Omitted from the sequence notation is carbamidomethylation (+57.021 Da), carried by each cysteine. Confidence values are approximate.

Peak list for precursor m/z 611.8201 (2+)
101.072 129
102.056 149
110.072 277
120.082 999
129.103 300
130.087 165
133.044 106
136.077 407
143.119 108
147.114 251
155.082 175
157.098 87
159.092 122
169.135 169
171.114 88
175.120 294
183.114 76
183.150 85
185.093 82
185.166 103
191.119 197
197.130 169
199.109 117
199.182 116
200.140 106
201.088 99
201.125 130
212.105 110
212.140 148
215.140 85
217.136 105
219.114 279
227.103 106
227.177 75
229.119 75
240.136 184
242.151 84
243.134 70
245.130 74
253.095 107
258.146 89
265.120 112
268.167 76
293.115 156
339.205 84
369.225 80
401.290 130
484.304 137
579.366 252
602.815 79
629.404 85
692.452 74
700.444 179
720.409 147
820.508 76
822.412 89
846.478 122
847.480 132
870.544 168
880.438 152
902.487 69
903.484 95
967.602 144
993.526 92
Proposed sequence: QTICGFDLLR, probability 0.99
Modified residues: only the fixed ones | Precursor error: +6.6 ppm | Explained intensity: 24% | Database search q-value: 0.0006 | Measured neutral mass: 1221.626 Da | Order taken from the database: Q1-T2, G5-D7
Peak annotations: y1 +R (175.120), y3 +LL (401.290), y6 +GFD (720.409), y7 +C (880.438), y8 +I (993.526), b2-H2O (212.105), a1 (101.072), p-H2O(2+) (602.815), immonium F (120.082), immonium C(cam) (133.044)

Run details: The sample material stems from Candida albicans. Sample conditions: material: isolated mitochondria; extract: FASP trypsin digest. The protease here was trypsin. Fragment spectra were generated by HCD and measured on LTQ Orbitrap Elite.